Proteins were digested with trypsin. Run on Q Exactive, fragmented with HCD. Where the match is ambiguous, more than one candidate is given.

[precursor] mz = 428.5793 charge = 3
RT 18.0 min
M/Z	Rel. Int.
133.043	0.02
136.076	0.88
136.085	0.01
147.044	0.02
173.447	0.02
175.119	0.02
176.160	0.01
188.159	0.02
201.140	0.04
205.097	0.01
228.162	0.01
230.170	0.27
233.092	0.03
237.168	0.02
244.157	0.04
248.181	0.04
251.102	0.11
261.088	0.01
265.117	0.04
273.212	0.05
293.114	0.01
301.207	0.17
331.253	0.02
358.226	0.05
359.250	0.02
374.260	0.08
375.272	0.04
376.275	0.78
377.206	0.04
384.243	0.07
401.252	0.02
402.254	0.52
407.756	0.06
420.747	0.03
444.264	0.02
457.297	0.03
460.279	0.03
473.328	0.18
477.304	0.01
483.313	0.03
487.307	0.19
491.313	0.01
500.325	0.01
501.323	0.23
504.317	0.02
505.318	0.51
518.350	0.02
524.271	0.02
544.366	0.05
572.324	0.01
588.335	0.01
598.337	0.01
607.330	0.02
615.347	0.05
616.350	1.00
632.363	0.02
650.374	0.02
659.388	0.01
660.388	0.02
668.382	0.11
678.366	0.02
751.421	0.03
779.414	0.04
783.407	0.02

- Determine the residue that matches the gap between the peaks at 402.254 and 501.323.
  Gap of 99.069 observed, consistent with residue mass 99.068 for valine (V).

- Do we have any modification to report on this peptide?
  Yes: a TMT 6/10/11-plex tag on the N-terminus and a TMT 6/10/11-plex tag on K7.

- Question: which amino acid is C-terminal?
  The residue is lysine (K).

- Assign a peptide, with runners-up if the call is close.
  [TMT6plex]-ATVDYEK[TMT6plex] (secure)

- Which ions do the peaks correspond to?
  136.076 -> Imm-Y | 230.170 -> whole tag | 244.157 -> y2-18^2+ | 265.117 -> internal-YE-28 | 273.212 -> a1 | 293.114 -> internal-YE | 301.207 -> b1 | 359.250 -> y1-17 | 374.260 -> a2 | 376.275 -> y1 | 384.243 -> b2-18 | 402.254 -> b2 | 473.328 -> a3 | 483.313 -> b3-18 | 487.307 -> y2-18 | 501.323 -> b3 | 505.318 -> y2 | 598.337 -> b4-18 | 616.350 -> b4 | 650.374 -> y3-18 | 668.382 -> y3 | 751.421 -> a5 | 779.414 -> b5 | 783.407 -> y4

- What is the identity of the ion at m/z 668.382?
  Identity of m/z 668.382: y3 - the last 3 residues (YEK), charge 1+.